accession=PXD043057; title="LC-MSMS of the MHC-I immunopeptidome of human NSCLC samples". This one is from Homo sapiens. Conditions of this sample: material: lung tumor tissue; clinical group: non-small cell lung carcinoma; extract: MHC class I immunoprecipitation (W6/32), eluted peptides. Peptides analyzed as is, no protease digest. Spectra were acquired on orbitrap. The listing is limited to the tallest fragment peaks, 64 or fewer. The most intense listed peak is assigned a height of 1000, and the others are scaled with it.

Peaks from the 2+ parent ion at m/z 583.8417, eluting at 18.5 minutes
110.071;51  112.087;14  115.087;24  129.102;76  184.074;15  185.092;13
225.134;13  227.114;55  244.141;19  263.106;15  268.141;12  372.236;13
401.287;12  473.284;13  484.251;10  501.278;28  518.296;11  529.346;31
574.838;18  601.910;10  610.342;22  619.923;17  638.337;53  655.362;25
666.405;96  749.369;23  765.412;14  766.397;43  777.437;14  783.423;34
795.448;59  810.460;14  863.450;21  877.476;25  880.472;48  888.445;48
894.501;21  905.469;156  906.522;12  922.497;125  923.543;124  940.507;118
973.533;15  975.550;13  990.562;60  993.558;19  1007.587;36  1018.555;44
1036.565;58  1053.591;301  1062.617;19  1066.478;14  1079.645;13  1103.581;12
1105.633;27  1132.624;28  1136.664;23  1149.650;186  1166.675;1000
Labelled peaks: 401.29: y3 | 529.35: y4 | 666.41: y5 | 795.45: y6 | 923.54: y7 | 1079.65: y8 | 244.14: b2 | 372.24: b3 | 501.28: b4 | 638.34: b5 | 766.40: b6 | 922.50: b7 | 518.30: b8++ | 777.44: y6-H2O | 906.52: y7-NH3 | 1062.62: y8-NH3 | 227.11: b2-NH3 | 484.25: b4-NH3 | 749.37: b6-NH3 | 905.47: b7-NH3 | 1018.56: b8-NH3 | 473.28: a4 | 610.34: a5 | 894.50: a7 | 574.84: precursor-H2O++ | 1166.68: precursor | 110.07: Imm-H | 112.09: Imm-R-NH3
Interpretation: SRKEHQRIL
Certainty: near certain
PTMs: none
Calculated monoisotopic mass: 1165.6680 Da
Precursor mass error: +0.7 ppm
Bonds covered: 8 of 8
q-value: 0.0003
Protein match: Eukaryotic translation initiation factor 3 subunit A (EIF3A, Q14152)
Protein positions: 561-569
Observed mass: 1165.669 Da